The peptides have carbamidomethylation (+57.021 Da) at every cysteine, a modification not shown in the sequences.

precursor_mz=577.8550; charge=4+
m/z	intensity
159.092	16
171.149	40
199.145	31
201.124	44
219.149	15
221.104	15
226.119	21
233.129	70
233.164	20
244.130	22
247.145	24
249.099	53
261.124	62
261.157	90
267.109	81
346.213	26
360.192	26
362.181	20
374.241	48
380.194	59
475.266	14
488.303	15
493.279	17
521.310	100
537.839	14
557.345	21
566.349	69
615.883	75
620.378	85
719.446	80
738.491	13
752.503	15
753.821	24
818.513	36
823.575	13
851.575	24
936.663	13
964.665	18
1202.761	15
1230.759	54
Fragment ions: no assignments
Ranked matches: no peptide assigned
Precursor neutral mass: 2307.391 Da

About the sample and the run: Proteolytic enzyme: trypsin. Acquisition was done on Q Exactive.